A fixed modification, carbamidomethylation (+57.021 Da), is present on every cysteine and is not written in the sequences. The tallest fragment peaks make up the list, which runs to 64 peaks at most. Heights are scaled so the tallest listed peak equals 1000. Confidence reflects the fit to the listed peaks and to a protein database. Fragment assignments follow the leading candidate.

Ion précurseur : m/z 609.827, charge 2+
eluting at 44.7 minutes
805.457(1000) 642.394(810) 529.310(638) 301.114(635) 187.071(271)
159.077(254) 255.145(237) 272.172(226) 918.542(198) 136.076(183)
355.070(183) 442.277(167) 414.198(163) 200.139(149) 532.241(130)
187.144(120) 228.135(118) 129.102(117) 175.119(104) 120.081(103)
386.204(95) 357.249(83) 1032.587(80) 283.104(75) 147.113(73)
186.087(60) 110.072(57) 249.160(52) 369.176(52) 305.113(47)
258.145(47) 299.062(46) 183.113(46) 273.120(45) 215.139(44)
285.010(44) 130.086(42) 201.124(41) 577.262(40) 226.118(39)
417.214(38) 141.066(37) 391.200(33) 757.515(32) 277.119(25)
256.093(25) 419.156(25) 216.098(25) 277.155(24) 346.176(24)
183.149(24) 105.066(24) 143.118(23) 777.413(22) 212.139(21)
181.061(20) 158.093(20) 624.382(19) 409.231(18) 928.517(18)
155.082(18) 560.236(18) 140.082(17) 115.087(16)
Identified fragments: y1 +R = 175.119, y2 +P = 272.172, y4 +GL = 442.277, y5 +S = 529.310, y6 +I = 642.394, y7 +Y = 805.457, y8 +L = 918.542, y9 +N = 1032.587, b2 +DA = 187.071, b3 +N = 301.114, b4 +L = 414.198, b5 +Y = 577.262, y1-17 = 158.093, y2-17 = 255.145, y6-18 = 624.382, b3-18 = 283.104, b5-17 = 560.236, a2 = 159.077, a3 = 273.120, a4 = 386.204, internal IS-18 = 183.113, internal AN = 186.087, internal NL-28 = 200.139, internal IS = 201.124, internal NL = 228.135, internal LY-28 = 249.160, internal ISG = 258.145, internal LY = 277.155, internal NLY = 391.200, imm Y = 136.076
Leading candidate: DANLYISGLPR (confidence 99%)
PTMs: none; Calculated monoisotopic mass: 1217.6404 Da; Cleavages seen: 8 of 10

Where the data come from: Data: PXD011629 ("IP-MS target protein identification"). Sample details: material: SDS-PAGE gel band of immunoprecipitate; treatment: immunoprecipitation with monoclonal antibody; extract: antibody pull-down, in-gel digest. The proteins had been digested by trypsin. Fragmentation type: HCD.